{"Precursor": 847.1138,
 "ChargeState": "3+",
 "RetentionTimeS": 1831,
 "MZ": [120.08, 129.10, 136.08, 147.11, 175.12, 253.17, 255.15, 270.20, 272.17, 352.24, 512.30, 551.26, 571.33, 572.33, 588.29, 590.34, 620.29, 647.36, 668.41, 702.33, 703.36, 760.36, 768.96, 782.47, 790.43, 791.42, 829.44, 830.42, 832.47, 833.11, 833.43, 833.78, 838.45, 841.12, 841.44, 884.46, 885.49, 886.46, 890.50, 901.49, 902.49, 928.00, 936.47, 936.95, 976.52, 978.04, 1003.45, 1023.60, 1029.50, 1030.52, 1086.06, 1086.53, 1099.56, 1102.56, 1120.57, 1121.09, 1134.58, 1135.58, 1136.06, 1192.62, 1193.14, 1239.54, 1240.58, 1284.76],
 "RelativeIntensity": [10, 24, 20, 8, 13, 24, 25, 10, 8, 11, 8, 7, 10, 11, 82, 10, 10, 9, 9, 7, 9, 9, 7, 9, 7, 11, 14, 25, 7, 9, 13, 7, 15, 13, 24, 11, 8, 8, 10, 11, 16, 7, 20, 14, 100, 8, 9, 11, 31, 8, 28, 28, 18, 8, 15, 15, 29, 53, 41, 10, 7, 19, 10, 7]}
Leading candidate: LRVIGENIQLFPRGGEGDMGGAPR, 99%
Calculated mass: 2538.3125 Da
Precursor error: +2.8 ppm
Share of listed intensity explained: 55%
Backbone bonds with an ion: 12 of 23
Protein match: Single-stranded DNA-binding protein (Amuc_1863, B2UN66)
Stretches of unproven order: L1-R2, G5-E6, I8-Q9, F11-R13, G14-E16, G17-D18, M19-A22
Annotated peaks: 976.52 (b18 2+), 588.29 (y6), 1135.58 (y22 2+), 1029.50 (y20 2+), 1134.58 (b22 2+), 1086.06 (y21 2+), 255.15 (y2-NH3), 841.44 (precursor-NH3 3+), 253.17 (b2-NH3), 936.47 (y18 2+), 1239.54 (y13-NH3), 841.12 (precursor-H2O 3+), 175.12 (y1), 352.24 (b3-NH3), 1023.60 (b9), 270.20 (b2), 620.29 (y13-NH3 2+), 120.08 (immonium F), 890.50 (b16 2+), 782.47 (b7), 668.41 (b6), 1003.45 (y11), 512.30 (b9 2+), 272.17 (y2), 768.96 (b13 2+), 702.33 (y14 2+)

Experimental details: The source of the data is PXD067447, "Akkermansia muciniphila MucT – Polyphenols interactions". Sample origin: Akkermansia muciniphila ATCC BAA-835. Conditions of this sample: strain: MucT (ATCC BAA-835); material: cells; medium: basal medium; treatment: vehicle control; time: 12 h. Digested with trypsin. Instrument: Orbitrap Exploris 480 (fragmentation by HCD).